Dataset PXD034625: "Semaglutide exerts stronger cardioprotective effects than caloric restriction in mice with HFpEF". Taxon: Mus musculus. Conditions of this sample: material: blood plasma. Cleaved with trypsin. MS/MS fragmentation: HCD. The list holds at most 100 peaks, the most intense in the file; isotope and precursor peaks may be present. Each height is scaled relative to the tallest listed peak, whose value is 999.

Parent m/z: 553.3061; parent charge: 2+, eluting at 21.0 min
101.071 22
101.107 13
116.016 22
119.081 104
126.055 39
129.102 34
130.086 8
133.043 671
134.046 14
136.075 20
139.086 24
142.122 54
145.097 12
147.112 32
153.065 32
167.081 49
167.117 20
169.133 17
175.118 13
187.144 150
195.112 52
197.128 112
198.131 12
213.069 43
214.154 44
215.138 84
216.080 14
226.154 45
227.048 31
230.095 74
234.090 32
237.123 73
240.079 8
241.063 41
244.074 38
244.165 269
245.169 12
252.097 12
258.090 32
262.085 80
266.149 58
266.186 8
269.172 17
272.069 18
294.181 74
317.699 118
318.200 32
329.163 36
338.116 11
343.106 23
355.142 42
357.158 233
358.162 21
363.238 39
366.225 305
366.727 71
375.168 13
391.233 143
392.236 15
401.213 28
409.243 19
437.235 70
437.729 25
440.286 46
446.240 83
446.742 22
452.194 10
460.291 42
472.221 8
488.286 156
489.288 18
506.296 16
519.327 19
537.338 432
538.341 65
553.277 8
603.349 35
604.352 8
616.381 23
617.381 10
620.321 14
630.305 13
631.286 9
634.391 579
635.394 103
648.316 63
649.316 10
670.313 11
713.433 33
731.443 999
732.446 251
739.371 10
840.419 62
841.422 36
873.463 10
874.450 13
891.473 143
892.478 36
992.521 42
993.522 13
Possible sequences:
1) ITC[+57.0215]PPPPVPK - 0.99
Mods: carbamidomethylation on C3; Calculated monoisotopic mass: 1104.6002 Da; Error: -2.3 ppm; Bond coverage: 8 of 9; Neutral mass: 1104.598 Da; Residues whose order the peaks leave open: P7-V8
What each peak is: 101.107 immonium K, 129.102 y1-H2O, 130.086 y1-NH3, 133.043 immonium C(cam), 134.046 immonium C(cam) isotope, 147.112 y1, 167.117 int(PP-CO), 187.144 a2, 195.112 int(PP), 197.128 b2-H2O, 198.131 b2-H2O isotope, 215.138 b2, 226.154 y2-H2O, 230.095 int(C[+57.0215]P-CO), 234.090 int(TC[+57.0215]-CO), 244.074 int(TC[+57.0215]-H2O), 244.165 y2, 245.169 y2 isotope, 258.090 int(C[+57.0215]P), 262.085 int(TC[+57.0215]), 269.172 y5^2+, 294.181 int(PPV), 317.699 y6^2+, 318.200 y6^2+ isotope, 355.142 int(C[+57.0215]PP), 357.158 b3-H2O, 358.162 b3-H2O isotope, 366.225 y7^2+, 366.727 y7^2+ isotope, 375.168 b3, 391.233 int(PPPV), 392.236 int(PPPV) isotope, 437.729 y8-NH3^2+, 440.286 y4, 446.240 y8^2+, 446.742 y8^2+ isotope, 452.194 int(C[+57.0215]PPP), 472.221 b4, 488.286 int(PPPPV), 489.288 int(PPPPV) isotope, 537.338 y5, 538.341 y5 isotope, 634.391 y6, 635.394 y6 isotope, 648.316 b6-H2O, 649.316 b6-H2O isotope, 731.443 y7, 732.446 y7 isotope, 874.450 y8-NH3, 891.473 y8, 892.478 y8 isotope, 992.521 y9, 993.522 y9 isotope